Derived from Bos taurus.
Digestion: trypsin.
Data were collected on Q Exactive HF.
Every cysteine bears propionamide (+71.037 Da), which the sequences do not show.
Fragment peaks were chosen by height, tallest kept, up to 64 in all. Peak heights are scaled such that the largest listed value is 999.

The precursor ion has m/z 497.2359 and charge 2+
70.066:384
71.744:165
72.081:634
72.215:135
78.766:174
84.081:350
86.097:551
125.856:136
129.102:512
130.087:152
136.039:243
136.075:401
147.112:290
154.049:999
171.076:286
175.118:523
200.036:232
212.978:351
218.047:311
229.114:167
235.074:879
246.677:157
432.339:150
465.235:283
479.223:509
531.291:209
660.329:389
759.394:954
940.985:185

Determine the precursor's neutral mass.
The neutral mass is 992.457 Da, from (m/z − 1.00728) × 2.

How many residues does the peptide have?
It has 8 residues.

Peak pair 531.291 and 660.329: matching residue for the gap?
They sit 129.038 apart, and that matches glutamate (E) (residue mass 129.043).

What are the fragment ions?
175.118 is y1 +R; 531.291 is y4 +QLD; 660.329 is y5 +E; 759.394 is y6 +V; 235.074 is b2 +SM(+15.99); 171.076 is b2-CH4SO; 465.235 is prec-CH4SO^2+; 72.081 is imm. V; 86.097 is imm. L/I

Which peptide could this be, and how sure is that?
#1 SM(+15.99)VEQLDR	secure